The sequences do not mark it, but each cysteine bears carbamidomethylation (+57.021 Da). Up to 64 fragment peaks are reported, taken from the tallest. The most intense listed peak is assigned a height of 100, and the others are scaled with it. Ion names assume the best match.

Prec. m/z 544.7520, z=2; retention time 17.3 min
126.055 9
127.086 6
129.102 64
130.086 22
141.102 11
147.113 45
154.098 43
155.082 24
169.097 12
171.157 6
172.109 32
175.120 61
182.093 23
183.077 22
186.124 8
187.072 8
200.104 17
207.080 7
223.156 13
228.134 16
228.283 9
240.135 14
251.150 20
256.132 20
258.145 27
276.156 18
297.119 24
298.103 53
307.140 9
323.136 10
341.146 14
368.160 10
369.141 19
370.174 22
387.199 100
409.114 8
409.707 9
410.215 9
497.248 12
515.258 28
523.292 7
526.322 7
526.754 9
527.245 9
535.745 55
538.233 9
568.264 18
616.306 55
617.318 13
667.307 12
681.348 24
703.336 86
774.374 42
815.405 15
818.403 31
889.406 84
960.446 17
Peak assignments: 175.120 y1 +R; 387.199 y3 +PD; 515.258 y4 +Q; 616.306 y5 +T; 703.336 y6 +S; 774.374 y7 +A; 889.406 y8 +D; 960.446 y9 +A; 200.104 b2 +QA; 370.174 y3-NH3; 497.248 y4-H2O; 182.093 b2-H2O; 183.077 b2-NH3; 297.119 b3-H2O; 298.103 b3-NH3; 368.160 b4-H2O; 369.141 b4-NH3; 172.109 a2; 535.745 precursor-H2O(2+); 187.072 internal-AD; 341.146 internal-QPD
First choice: QADASTQPDR 99%
Modified residues: none
Theoretical neutral mass: 1087.4894 Da
Mass error: +0.0 ppm
Bonds covered: 8 of 9
From protein: Uncharacterized protein (101744109, A0A8R1WIC9)
Organism: Bombyx mori
Precursor neutral mass: 1087.489 Da
Order not fixed by the main ion series: P8-D9

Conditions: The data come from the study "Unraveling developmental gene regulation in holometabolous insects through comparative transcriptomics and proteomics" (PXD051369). Sample source (organism): Bombyx mori. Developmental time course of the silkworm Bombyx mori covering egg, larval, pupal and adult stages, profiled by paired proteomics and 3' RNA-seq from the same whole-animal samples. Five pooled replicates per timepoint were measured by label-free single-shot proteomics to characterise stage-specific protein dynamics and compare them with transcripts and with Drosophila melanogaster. The sample: material: whole animal; time: egg, freshly laid (white); stage: egg. Proteins were digested with trypsin. For these measurements the instrument was Orbitrap Exploris 480 and fragmentation was done by HCD.